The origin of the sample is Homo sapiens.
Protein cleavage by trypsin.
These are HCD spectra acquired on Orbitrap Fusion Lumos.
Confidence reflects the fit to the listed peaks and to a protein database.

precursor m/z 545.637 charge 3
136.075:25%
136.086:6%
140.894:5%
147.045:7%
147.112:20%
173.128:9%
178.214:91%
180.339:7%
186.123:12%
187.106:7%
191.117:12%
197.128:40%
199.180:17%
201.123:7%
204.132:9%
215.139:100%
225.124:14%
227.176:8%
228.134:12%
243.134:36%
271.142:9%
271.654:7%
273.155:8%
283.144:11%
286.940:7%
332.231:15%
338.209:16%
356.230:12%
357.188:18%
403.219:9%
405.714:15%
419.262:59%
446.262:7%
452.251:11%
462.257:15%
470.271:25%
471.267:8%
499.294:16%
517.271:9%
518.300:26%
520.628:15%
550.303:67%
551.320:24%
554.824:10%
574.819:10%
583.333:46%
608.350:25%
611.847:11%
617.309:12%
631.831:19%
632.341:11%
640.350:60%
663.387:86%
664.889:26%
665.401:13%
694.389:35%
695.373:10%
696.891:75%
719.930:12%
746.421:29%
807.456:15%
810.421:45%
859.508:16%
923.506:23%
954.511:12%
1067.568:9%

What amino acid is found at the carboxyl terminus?
It is lysine (K).

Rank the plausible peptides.
ELLNK(gg)LM(ox)LMSGKK (prob. 98%)

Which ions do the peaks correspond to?
215.139 [a2], 663.387 [y6], 696.891 [y11++], 550.303 [y5], 640.350 [y10++], 419.262 [y4], 810.421 [y7], 243.134 [b2], 694.389 [b5-H2O], 746.421 [y7-CH4SO], 664.889 [y11-CH4SO++], 608.350 [y10-CH4SO++], 470.271 [int LNK(gg)], 923.506 [y8], 147.112 [y1], 631.831 [y10-NH3++], 357.188 [int NK(gg)], 199.180 [int LL-CO], 859.508 [y8-CH4SO], 338.209 [b3-H2O], 462.257 [y8++], 332.231 [y3], 405.714 [y7++], 225.124 [b2-H2O], 356.230 [int K(gg)L], 954.511 [b7-H2O], 617.309 [int NK(gg)LM(ox)], 228.134 [int LN], 186.123 [int GK], 452.251 [b4-H2O], 574.819 [y9-NH3++], 695.373 [b5-NH3], 227.176 [int LL], 273.155 [int SGK]